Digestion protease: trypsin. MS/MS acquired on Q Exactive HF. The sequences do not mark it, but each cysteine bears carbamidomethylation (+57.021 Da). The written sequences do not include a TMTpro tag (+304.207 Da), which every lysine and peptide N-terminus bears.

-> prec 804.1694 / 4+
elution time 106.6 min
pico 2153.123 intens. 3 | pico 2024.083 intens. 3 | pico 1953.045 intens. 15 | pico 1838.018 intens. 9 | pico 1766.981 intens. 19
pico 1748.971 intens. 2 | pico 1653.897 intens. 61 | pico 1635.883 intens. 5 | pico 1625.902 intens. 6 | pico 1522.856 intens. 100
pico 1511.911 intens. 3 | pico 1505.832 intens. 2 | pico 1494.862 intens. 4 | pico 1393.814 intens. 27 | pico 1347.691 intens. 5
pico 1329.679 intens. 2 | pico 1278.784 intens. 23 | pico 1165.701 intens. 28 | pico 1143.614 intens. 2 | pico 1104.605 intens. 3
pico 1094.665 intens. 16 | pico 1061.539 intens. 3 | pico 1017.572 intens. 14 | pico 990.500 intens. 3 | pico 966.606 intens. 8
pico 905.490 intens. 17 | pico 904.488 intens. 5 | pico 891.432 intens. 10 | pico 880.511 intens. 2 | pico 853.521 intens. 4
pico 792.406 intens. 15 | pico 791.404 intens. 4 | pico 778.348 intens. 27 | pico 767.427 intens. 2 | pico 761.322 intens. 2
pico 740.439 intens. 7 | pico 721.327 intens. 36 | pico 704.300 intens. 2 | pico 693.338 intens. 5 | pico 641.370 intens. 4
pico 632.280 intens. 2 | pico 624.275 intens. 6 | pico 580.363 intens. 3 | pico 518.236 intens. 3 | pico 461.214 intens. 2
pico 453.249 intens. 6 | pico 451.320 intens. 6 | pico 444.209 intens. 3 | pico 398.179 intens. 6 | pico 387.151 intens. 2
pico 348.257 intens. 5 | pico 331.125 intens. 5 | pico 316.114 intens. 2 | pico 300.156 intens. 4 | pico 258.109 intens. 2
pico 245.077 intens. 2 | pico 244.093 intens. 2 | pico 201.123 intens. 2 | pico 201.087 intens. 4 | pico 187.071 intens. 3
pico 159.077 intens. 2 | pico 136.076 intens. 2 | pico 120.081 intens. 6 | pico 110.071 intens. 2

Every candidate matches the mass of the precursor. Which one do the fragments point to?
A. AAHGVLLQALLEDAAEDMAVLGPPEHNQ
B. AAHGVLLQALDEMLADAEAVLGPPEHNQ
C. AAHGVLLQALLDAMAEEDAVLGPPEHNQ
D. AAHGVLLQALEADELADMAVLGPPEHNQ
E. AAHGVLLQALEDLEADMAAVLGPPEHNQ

Best fit: B
Count the b and y ions that match: 15 for A, 22 for B, 15 for C, 15 for D and 16 for E.

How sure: secure, 99%
Identified fragments: imm(H) (110.071) | int. AD-CO (159.077) | int. AD (187.071) | int. AE (201.087) | y(2)-NH3 (244.093) | int. DE (245.077) | int. ADA (258.109) | int. ALD (300.156) | int. DAE (316.114) | a(1) (348.257) | int. ADAE (387.151) | y(3) (398.179) | int. PPEH (461.214) | y(5) (624.275) | b(4) (641.370) | y(6)-NH3 (704.300) | y(6) (721.327) | b(5) (740.439) | y(7)-NH3 (761.322) | y(7) (778.348) | b(6) (853.521) | y(8) (891.432) | b(7) (966.606) | y(9) (990.500) | y(10) (1061.539) | b(8) (1094.665) | b(9) (1165.701) | b(10) (1278.784) | b(11) (1393.814) | a(12) (1494.862) | b(12)-NH3 (1505.832) | b(12) (1522.856) | a(13) (1625.902) | b(13)-H2O (1635.883) | b(13) (1653.897) | b(14)-H2O (1748.971) | b(14) (1766.981) | b(15) (1838.018) | b(16) (1953.045) | b(17) (2024.083) | b(18) (2153.123)